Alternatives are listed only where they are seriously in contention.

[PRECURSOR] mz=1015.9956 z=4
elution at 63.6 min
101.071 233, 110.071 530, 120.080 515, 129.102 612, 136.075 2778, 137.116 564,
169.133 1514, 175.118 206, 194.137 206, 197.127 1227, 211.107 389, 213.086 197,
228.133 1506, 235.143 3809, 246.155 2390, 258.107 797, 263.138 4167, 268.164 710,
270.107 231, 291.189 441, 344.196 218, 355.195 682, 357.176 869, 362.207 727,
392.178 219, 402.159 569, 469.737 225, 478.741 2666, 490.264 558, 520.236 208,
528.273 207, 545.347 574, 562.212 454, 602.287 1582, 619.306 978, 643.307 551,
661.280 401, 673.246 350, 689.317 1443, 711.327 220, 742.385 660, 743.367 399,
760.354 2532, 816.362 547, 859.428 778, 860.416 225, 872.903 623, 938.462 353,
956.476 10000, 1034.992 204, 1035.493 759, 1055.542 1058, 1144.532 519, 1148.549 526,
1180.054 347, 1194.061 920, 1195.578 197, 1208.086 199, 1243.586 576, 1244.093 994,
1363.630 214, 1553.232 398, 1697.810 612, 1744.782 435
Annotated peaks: y1 +R at 175.118 | y2 +A at 246.155 | y6 at 602.287 | y7 +S at 689.317 | y8 +A at 760.354 | y9 +V at 859.428 | y10 +P at 956.476 | y10++ at 478.741 | y11 +V at 1055.542 | y11++ at 528.273 | b2 +YV at 263.138 | b3 +V at 362.207 | b4 +Q at 490.264 | b5 +E at 619.306 | b27+++ at 1035.493 | y10-H2O at 938.462 | y10-H2O++ at 469.737 | b3-H2O at 344.196 | a2 at 235.143 | int. VP-CO at 169.133 | int. VP at 197.127 | int. PD at 213.086 | int. VQ at 228.133 | int. QE at 258.107 | int. PVA at 268.164 | int. PGD at 270.107 | int. PVAS at 355.195 | int. VQE at 357.176 | int. YEV at 392.178 | int. PGDYE at 562.212 | int. PDSPFV at 643.307 | int. PGDYEV at 661.280 | Imm-Q at 101.071 | Imm-H at 110.071 | Imm-F at 120.080 | Imm-Y at 136.075
Leading candidate: YVVQEPGDYEVSVKFNEEHIPDSPFVVPVASPSGDAR selected as M+1 - very likely, 85%; else YVVQEPGDYEVSVKFN[Deamidated]EEHIPDSPFVVPVASPSGDAR - long shot, 5%
Formula: C183H271N45O60
Calculated mass: 4058.9538 Da
Matched intensity: 79%
Protein: Filamin-A (FLNA, P21333)
Protein positions: 2297-2333
Measured neutral mass: 4059.953 Da (M+1 peak)
Residues the ladder does not order: Y1-V2, P6-V26, P32-D35

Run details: The sample was sourced from Homo sapiens. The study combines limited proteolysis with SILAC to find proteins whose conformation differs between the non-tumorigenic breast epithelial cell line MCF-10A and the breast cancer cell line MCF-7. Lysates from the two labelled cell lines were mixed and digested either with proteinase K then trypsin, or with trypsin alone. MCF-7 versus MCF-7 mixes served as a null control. Recorded for this sample: material: cell lysate; method: SILAC, Q Exactive; silac pair: MCF-10A vs MCF-7. Fragmentation | HCD.